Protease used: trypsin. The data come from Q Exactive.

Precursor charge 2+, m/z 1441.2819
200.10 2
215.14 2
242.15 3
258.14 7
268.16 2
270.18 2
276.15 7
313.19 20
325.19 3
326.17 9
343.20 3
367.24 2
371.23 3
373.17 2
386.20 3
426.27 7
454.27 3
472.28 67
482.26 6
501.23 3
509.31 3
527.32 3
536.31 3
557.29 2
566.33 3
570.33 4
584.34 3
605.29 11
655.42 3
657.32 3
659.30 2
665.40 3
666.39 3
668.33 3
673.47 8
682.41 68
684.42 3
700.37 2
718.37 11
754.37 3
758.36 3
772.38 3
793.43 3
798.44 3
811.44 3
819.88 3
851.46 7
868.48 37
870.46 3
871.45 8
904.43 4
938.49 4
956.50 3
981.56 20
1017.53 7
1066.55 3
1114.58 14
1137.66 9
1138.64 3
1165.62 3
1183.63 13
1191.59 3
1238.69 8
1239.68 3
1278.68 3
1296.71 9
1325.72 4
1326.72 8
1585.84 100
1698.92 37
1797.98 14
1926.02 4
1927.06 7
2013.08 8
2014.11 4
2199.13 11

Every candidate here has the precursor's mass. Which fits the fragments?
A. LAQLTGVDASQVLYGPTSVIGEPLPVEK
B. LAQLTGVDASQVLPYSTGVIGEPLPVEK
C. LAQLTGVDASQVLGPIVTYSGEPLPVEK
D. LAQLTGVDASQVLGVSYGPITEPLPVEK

(B)
A count of matched b and y ions gives 20 for A, 23 for B, 20 for C and 17 for D.

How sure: 0.99
Fragment assignments: 200.10 (int AQ), 215.14 (int LT), 242.15 (int QL), 258.14 (y2-H2O+), 270.18 (int GVI), 276.15 (y2+), 313.19 (b3+), 325.19 (int QLT-H2O), 326.17 (int PVE), 343.20 (int QLT), 373.17 (int TGVD), 386.20 (int ASQV), 426.27 (b4+), 454.27 (y4-H2O+), 472.28 (y4+), 509.31 (b5-H2O+), 527.32 (b5+), 536.31 (int PLPVE), 566.33 (b6-H2O+), 584.34 (b6+), 605.29 (int PYSTGV), 665.40 (b7-H2O+), 666.39 (b7-NH3+), 682.41 (y6+), 793.43 (y15++), 798.44 (b8+), 851.46 (b9-H2O+), 868.48 (y8+), 938.49 (b10-H2O+), 956.50 (b10+), 981.56 (y9+), 1066.55 (b11-H2O+), 1137.66 (y11+), 1165.62 (b12-H2O+), 1183.63 (b12+), 1238.69 (y12+), 1296.71 (b13+), 1325.72 (y13+), 1585.84 (y15+), 1698.92 (y16+), 1797.98 (y17+), 2013.08 (y19+), 2014.11 (b20+), 2199.13 (y21+)